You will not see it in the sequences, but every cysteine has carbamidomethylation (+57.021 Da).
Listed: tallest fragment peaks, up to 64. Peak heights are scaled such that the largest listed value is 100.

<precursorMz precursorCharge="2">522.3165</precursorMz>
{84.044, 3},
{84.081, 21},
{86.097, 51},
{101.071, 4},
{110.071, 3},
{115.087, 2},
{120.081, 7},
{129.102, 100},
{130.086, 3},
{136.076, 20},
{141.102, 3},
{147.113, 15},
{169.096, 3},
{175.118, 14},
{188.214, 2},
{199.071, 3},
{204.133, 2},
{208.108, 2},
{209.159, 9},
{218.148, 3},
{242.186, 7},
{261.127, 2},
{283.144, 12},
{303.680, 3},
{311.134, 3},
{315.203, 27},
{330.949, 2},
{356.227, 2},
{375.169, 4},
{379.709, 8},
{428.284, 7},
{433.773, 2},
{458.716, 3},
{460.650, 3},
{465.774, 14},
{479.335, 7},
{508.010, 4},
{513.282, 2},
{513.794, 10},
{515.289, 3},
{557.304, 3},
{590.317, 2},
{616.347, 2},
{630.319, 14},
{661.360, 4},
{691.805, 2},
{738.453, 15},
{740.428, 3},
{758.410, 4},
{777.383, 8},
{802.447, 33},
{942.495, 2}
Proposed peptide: IKNLM[Oxidation]IPAK
Assignment confidence: very high
Modifications: oxidation on M5
Molecular formula: C47H86N12O12S
Cleavages seen: 7 of 8
Peak assignments: [(147.11, "y(1) +K"), (218.15, "y(2) +A"), (315.20, "y(3) +P"), (428.28, "y(4) +I"), (802.45, "y(7) +NLM[Oxidation]"), (465.77, "y(8) 2+ +K"), (242.19, "b(2) +IK"), (356.23, "b(3) +N"), (616.35, "b(5) +LM[Oxidation]"), (129.10, "y(1)-H2O"), (130.09, "y(1)-NH3"), (738.45, "y(7)-CH4SO"), (433.77, "y(8)-CH4SO 2+"), (375.17, "int(NLM[Oxidation])"), (84.08, "K-NH3 immonium"), (86.10, "L/I immonium")]

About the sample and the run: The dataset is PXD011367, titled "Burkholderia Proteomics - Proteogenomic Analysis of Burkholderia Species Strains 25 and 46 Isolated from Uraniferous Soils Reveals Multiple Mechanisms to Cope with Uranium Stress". Sample organism: Burkholderia sp. H5.7(2011). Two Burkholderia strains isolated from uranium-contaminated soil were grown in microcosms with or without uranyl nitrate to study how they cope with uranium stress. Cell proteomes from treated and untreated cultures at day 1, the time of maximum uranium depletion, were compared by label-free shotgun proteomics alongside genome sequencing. The proteins were cleaved with trypsin. Data were collected on Q Exactive.